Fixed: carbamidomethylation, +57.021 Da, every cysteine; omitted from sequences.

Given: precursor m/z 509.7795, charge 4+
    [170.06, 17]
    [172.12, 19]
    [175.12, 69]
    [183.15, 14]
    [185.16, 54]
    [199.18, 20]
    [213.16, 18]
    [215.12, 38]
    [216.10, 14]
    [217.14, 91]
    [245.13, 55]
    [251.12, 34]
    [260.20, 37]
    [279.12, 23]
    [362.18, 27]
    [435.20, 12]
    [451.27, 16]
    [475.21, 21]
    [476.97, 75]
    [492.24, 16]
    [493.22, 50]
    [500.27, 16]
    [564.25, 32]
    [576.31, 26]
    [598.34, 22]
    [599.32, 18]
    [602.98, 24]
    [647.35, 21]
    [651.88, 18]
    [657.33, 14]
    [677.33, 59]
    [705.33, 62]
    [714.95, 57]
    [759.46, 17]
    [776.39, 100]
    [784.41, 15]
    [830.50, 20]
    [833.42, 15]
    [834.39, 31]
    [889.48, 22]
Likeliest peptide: IVQQHQMVNQALKEEIK [0.90]
Mods: none | Formula: C88H150N26O27S | Calculated mass: 2035.0884 Da | Precursor mass error: +0.2 ppm | Matched intensity: 15% | Bond coverage: 5 of 16 | Measured neutral mass: 2035.089 Da | Residues whose order the peaks leave open: I1-V2, H5-Q10, L12-E15, I16-K17
Assignments:
185.16	a2
213.16	b2
260.20	y2
451.27	b4-H2O
500.27	y4-H2O
759.46	y6
784.41	y13^2
830.50	y7

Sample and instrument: Taxon: Mustela nigripes. Recorded for this sample: material: semen (pooled by diet group); method: C18 nanoLC 60 min, Orbitrap Exploris 480, data-dependent acquisition. Proteolysis: trypsin.